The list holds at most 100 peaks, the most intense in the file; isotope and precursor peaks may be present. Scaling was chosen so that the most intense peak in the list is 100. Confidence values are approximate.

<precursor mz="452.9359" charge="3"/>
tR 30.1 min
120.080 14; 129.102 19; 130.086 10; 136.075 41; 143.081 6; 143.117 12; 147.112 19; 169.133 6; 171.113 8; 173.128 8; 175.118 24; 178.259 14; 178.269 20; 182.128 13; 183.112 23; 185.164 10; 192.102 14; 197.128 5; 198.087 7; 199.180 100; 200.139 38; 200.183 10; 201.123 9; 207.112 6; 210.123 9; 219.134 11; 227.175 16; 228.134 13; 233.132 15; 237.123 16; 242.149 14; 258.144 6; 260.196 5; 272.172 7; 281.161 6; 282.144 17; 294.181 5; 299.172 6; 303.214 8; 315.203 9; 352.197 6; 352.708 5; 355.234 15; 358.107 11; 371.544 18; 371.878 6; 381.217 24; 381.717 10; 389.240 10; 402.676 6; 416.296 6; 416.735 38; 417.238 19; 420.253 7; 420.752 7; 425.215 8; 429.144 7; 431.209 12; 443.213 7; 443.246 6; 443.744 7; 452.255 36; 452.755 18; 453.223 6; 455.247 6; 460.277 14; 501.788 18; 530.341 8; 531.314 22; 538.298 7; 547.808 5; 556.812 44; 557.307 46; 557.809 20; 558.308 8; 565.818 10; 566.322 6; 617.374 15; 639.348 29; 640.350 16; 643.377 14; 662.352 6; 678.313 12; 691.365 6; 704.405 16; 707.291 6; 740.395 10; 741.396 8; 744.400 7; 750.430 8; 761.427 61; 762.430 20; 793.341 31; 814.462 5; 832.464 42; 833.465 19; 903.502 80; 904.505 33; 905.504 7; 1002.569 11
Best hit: LIQVAAGSSNLKR, very strong
Mods: none
Monoisotopic mass: 1355.7885 Da
Matched intensity: 55%
Backbone bonds with an ion: 11 of 12
Protein: aldehyde dehydrogenase (NAD(+)) (ALDH2, A0A096N8X2)
Measured neutral mass: 1355.786 Da
Order not fixed by the main ion series: none
What each peak is: y1 (175.12), y2 (303.21), y3 (416.30), y4 (530.34), y5 (617.37), y6 (704.41), y6^2 (352.71), y7 (761.43), y7^2 (381.22), y8 (832.46), y8^2 (416.74), y9 (903.50), y10 (1002.57), y10^2 (501.79), y11^2 (565.82), b2 (227.18), b3 (355.23), y3-NH3^2 (200.14), y7-NH3 (744.40), y9-H2O^2 (443.25), y9-NH3^2 (443.74), y11-H2O^2 (556.81), y11-NH3^2 (557.31), a2 (199.18), internal-AA (143.08), internal-VA-CO (143.12), internal-VA (171.11), internal-QV (228.13), internal-IQ (242.15), internal-QVA (299.17), a2 isotope (200.18), y7^2 isotope (381.72), y8^2 isotope (417.24), y11-NH3^2 isotope (557.81), y11-NH3^2 2nd isotope (558.31), y11^2 isotope (566.32), y7 isotope (762.43), y8 isotope (833.47), y9 isotope (904.51), y9 2nd isotope (905.50)
Probably co-isolated: EDMAALEK (2+, m/z 453.71): y1 (147.11), y3 (389.24), y4 (460.28), y5 (531.31), y6 (662.35)

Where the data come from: Experimental condition: organism: Papio (baboon). Peptides were produced with trypsin as the protease. MS/MS on Orbitrap Fusion Lumos, fragmentation by HCD.